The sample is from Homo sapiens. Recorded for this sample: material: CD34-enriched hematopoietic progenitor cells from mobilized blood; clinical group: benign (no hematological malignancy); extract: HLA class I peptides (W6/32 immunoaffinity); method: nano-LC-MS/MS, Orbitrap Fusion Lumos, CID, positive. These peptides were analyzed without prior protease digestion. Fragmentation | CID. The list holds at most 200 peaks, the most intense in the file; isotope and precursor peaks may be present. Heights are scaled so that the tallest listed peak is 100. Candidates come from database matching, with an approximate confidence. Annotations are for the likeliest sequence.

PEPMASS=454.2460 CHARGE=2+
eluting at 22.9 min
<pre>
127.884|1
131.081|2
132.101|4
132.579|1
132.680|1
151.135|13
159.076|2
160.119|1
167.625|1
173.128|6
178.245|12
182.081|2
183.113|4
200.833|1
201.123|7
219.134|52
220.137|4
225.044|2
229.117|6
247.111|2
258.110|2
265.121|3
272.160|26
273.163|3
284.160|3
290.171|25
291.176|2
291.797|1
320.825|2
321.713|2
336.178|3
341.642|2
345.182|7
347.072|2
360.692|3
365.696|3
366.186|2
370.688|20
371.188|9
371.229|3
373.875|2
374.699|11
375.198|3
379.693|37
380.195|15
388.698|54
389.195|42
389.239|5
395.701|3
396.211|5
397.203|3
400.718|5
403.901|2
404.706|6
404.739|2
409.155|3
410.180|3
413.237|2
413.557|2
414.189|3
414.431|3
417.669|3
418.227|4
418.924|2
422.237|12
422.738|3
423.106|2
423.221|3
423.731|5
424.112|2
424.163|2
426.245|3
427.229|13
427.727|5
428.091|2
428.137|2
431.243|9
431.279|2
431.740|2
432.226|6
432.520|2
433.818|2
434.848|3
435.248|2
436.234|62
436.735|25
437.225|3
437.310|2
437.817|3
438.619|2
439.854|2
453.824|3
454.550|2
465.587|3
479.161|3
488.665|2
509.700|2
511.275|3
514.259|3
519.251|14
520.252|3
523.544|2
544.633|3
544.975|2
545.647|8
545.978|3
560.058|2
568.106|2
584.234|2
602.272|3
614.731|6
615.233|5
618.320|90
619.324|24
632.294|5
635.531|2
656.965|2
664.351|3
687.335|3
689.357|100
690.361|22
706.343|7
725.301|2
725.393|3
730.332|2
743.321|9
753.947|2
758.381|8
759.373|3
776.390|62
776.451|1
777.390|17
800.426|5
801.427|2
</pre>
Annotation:
ion	m/z
y1 +L	132.101
y2 +S	219.134
y3 +A	290.171
y4 +V	389.239
y7 +SST	664.351
b5	519.251
b6 +V	618.320
b7 +A	689.357
b7^2+	345.182
b8 +S	776.390
b8^2+	388.698
y2-H2O	201.123
y3-H2O	272.160
y4-H2O	371.229
b7-H2O^2+	336.178
b8-H2O	758.381
b8-H2O^2+	379.693
int. AS-CO	131.081
int. AS	159.076
y2 isotope	220.137
y3-H2O isotope	273.163
y3 isotope	291.176
b8-H2O^2+ isotope	380.195
b5 isotope	520.252
b6 isotope	619.324
b7 isotope	690.361
b8 isotope	777.390
Possible identities:
1. SRSSTVASL, high, 99%
Chemical formula: C36H66N12O15 | Calculated monoisotopic mass: 906.4771 Da | Error: +0.4 ppm | Intensity explained: 54% | Bonds covered: 5 of 8 | Taxon: Homo sapiens | Order taken from the database: S1-R2, S3-T5